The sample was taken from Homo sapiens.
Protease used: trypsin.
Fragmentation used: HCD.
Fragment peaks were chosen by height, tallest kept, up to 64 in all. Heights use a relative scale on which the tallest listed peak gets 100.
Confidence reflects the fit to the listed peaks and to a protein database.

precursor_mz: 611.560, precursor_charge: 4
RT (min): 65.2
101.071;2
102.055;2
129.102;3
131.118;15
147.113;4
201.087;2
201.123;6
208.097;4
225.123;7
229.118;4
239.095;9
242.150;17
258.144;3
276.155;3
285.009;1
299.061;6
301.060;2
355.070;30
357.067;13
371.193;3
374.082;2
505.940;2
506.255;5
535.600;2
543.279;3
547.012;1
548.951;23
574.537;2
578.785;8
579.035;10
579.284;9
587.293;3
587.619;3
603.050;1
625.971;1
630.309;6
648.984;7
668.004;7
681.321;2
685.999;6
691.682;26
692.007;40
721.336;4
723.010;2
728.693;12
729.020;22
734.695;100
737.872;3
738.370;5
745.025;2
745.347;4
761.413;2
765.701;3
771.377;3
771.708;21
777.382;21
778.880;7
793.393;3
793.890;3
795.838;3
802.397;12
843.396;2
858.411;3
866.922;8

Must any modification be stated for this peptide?
Negative.

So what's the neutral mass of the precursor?
The calculation (m/z − 1.00728) × 4 returns 2442.211 Da.

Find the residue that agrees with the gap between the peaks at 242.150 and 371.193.
For a gap of 129.043, the match is glutamate (E), with residue mass 129.043.

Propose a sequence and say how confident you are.
LQEALEDERQARQDEETVRK
Chance of being right: 99%
Runners-up: none

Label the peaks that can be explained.
147.11 y1 | 761.41 y6 | 505.94 y12^3 | 548.95 y13^3 | 587.29 y14^3 | 630.31 y15^3 | 668.00 y16^3 | 691.68 y17^3 | 734.70 y18^3 | 777.38 y19^3 | 242.15 b2 | 371.19 b3 | 681.32 b17^3 | 129.10 y1-18 | 225.12 b2-17 | 201.09 internal EA | 201.12 internal TV | 101.07 imm(Q) | 102.06 imm(E)